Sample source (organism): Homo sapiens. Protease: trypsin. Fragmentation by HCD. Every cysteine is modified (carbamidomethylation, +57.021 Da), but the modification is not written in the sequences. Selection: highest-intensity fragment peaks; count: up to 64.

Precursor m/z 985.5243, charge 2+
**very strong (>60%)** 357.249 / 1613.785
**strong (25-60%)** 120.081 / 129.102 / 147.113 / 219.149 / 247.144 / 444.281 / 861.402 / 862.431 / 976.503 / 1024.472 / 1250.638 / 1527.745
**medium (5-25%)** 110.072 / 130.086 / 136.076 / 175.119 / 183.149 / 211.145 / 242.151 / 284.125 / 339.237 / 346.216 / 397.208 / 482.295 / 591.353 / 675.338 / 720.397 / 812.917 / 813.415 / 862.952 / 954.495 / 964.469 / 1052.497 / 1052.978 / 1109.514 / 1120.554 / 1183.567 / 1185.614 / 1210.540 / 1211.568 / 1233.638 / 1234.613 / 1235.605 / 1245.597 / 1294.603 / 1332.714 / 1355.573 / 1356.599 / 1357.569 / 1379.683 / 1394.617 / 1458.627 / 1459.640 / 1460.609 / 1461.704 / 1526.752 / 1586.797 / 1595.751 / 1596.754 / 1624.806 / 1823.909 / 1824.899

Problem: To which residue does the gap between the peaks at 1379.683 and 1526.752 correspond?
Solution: For a gap of 147.069, the match is phenylalanine (F), with residue mass 147.068.

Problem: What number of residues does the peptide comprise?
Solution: The peptide has 16 residues.

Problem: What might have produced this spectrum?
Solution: FVVYEVLREDEFSPLK (prob. 0.99)

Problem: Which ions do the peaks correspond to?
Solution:
120.081: immonium F
129.102: y1-18
130.086: y1-17
136.076: immonium Y
147.113: y1
183.149: internal PL-28
211.145: internal PL
219.149: a2
247.144: b2
339.237: y3-18
346.216: b3
357.249: y3
444.281: y4
591.353: y5
720.397: y6
812.917: y13^2+
813.415: y13^2+ isotope
964.469: y8
976.503: p-18^2+
1120.554: y9
1233.638: y10
1250.638: b10
1332.714: y11
1379.683: b11
1526.752: b12
1527.745: b12 isotope
1595.751: b13-18
1596.754: b13-17
1613.785: b13
1624.806: y13
1823.909: b15
1824.899: b15 isotope